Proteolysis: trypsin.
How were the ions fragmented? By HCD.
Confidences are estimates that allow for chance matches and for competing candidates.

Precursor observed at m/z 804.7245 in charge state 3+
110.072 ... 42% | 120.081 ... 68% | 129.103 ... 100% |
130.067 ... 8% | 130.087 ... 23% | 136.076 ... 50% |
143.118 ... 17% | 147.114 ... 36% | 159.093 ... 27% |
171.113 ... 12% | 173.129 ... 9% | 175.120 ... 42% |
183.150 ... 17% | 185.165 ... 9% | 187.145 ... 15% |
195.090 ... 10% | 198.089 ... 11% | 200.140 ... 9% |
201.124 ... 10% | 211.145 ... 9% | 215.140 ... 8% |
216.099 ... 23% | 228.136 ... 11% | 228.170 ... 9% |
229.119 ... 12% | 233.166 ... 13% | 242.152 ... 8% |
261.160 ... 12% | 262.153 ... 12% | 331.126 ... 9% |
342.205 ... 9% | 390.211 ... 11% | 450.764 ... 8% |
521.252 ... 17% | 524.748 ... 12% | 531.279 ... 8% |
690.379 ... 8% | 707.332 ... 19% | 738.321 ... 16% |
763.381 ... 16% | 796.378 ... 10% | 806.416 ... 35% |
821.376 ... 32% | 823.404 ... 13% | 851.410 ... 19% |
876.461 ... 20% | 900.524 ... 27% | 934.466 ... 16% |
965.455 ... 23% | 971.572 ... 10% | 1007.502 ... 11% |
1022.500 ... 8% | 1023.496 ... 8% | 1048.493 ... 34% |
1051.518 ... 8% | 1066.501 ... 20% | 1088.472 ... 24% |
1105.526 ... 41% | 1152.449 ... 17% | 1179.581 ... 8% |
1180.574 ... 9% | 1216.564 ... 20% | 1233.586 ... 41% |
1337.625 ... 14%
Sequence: FLGHN[Ammonia-loss]GEINTIQGNLNWMQSR
Match confidence: 70%
Also possible: none of these 30%
Peak identities:
175.120	y1
262.153	y2
390.211	y3
521.252	y4
707.332	y5
821.376	y6
934.466	y7
1048.493	y8
524.748	y8++
1105.526	y9
1233.586	y10
261.160	b2
738.321	b7
851.410	b8
965.455	b9
1066.501	b10
1179.581	b11
1216.564	y10-NH3
233.166	a2
143.118	int LG-CO
171.113	int LG
187.145	int TI-CO
195.090	int GH
198.089	int NT-H2O
200.140	int IN-CO
215.140	int TI
216.099	int NT
228.136	int IN
242.152	int IQ
110.072	imm(H)
120.081	imm(F)
159.093	imm(W)
1180.574	b11 13C